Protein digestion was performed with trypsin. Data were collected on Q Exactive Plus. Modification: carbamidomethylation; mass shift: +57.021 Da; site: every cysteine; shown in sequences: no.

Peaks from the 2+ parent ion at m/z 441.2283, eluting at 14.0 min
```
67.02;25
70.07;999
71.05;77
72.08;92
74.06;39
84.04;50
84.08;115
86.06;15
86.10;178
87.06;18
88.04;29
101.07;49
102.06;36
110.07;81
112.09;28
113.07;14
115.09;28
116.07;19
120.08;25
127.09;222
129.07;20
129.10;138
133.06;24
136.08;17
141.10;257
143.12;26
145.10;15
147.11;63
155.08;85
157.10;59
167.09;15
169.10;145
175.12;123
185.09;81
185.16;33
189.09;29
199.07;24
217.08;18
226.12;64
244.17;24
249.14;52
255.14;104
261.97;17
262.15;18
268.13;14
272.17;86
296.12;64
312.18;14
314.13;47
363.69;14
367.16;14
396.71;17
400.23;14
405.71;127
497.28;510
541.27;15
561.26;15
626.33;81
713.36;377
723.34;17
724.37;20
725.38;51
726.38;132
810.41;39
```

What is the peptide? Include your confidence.
APSEPQPR
Conf.: very high

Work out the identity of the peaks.
y1 (175.12); y2 (272.17); y3 (400.23); y4 (497.28); y4^2+ (249.14); y5 (626.33); y6 (713.36); y7 (810.41); y7^2+ (405.71); b2 (169.10); y2-NH3 (255.14); y7-H2O^2+ (396.71); b4-H2O (367.16); a2 (141.10); internal PS-CO (157.10); internal PS (185.09); internal SE-CO (189.09); internal SE-H2O (199.07); internal SE (217.08); internal PQ (226.12); internal PSE-H2O (296.12); internal PSE (314.13); Imm-P (70.07); Imm-E-H2O (84.04); Imm-Q (101.07); Imm-E (102.06); Imm-R-NH3 (112.09)

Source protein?
Golgi membrane protein 1 (GOLM1, A0A8P0N4I4), residues 216 to 223.